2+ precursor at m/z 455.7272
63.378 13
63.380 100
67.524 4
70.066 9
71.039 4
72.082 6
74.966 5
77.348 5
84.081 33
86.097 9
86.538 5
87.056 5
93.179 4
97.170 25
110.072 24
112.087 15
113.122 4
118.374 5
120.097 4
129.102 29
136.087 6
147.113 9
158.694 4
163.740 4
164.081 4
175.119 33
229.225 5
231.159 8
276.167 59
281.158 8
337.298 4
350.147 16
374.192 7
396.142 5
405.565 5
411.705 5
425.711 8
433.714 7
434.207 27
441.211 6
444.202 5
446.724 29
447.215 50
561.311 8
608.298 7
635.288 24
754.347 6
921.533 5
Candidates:
  (+26.02)-HADRETR	90%
Mods: an acetaldehyde adduct on the N-terminus | Theoretical neutral mass: 909.4417 Da | Matched intensity: 42% | Bond coverage: 4 of 6 | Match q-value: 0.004 | Source protein: Eukaryotic translation initiation factor 3 subunit A (eIF3a, Q9VN25) | Location: 1063-1069 | Order not fixed by the main ion series: A2-D3, R4-E5
Ions assigned: y(1) at 175.119 | y(2) at 276.167 | y(4) at 561.311 | y(4)++ at 281.158 | y(6)++ at 374.192 | b(1) at 164.081 | b(3) at 350.147 | b(5) at 635.288 | a(1) at 136.087 | precursor-H2O++ at 446.724 | precursor-NH3++ at 447.215 | imm(H) at 110.072 | imm(R-NH3) at 112.087

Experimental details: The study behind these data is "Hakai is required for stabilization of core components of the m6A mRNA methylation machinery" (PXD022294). The specimen is from Drosophila melanogaster. Sample details: strain: S2R+; material: cells; genotype: control knockdown (lacZ dsRNA). Protease used: trypsin. Which instrument and fragmentation? Q Exactive Plus and HCD.